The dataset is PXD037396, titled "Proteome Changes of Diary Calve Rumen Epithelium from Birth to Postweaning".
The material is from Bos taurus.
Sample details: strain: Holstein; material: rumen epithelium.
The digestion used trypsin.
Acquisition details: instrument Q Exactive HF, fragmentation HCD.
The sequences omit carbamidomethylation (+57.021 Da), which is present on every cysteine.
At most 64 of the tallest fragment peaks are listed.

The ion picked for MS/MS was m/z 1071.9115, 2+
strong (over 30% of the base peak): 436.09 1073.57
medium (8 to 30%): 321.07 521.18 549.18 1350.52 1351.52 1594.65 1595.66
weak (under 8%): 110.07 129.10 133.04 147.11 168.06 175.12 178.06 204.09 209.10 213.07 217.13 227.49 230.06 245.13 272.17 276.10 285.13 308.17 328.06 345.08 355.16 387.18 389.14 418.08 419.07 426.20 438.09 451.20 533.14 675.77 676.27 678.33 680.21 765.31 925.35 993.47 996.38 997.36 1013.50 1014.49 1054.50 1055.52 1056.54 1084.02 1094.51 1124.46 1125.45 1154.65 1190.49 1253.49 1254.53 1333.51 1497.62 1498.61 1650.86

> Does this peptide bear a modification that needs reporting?
The answer is no.

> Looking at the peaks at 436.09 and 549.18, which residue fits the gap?
Subtraction gives 113.09, which matches the residue mass of leucine or isoleucine (L/I) (113.08).

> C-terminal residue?
Lysine, symbol K.

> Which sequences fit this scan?
CCDLPFPEQACCAEEEK (99%)

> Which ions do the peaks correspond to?
129.10  y1-H2O
133.04  a1
147.11  y1
321.07  b2
355.16  internal PEQ
387.18  y3-H2O
418.08  b3-H2O
426.20  internal PEQA
436.09  b3
521.18  a4
549.18  b4
675.77  y11++
676.27  y11++ isotope
765.31  y6
925.35  y7
996.38  y8
1253.49  y10
1333.51  y11-NH3
1350.52  y11
1351.52  y11 isotope
1497.62  y12
1498.61  y12 isotope
1594.65  y13
1595.66  y13 isotope

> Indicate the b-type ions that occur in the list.
b2, b3 and b4.